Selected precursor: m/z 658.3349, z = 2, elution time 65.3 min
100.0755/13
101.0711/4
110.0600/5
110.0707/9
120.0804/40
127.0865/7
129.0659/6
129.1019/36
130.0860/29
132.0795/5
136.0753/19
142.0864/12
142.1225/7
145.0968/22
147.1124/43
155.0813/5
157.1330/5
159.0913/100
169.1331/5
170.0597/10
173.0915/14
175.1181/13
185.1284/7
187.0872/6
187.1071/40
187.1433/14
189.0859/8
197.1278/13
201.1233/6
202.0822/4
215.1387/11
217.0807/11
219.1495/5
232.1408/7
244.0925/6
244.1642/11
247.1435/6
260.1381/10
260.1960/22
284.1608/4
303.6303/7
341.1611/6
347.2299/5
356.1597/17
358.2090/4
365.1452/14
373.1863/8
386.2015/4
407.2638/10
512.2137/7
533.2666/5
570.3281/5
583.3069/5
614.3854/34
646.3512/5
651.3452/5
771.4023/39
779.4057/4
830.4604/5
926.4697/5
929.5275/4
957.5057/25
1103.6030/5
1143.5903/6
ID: ATWK(cm)SNYFLK (prob. 75%)
Precursor neutral mass: 1314.655 Da
Fragment annotation: 159.09 [W immonium], 147.11 [y1], 120.08 [F immonium], 771.40 [y6], 129.10 [y1-H2O], 130.09 [y1-NH3], 957.51 [y7], 260.20 [y2], 145.10 [a2], 136.08 [Y immonium], 365.15 [internal SNY], 173.09 [b2], 407.26 [y3], 373.19 [internal WK(cm)], 512.21 [internal SNYF], 341.16 [b3-H2O], 1143.59 [y8], 570.33 [y4], 155.08 [b2-H2O], 202.08 [internal SN], 386.20 [y6^2]

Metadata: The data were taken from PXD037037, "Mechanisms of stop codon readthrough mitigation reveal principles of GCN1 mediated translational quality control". Species listed for the study: Caenorhabditis elegans and Homo sapiens. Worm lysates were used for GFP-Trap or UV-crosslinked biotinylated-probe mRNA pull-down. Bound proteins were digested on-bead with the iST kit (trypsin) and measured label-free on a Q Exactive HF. Digestion enzyme: trypsin. The instrument was Q Exactive HF, and the fragmentation method was HCD.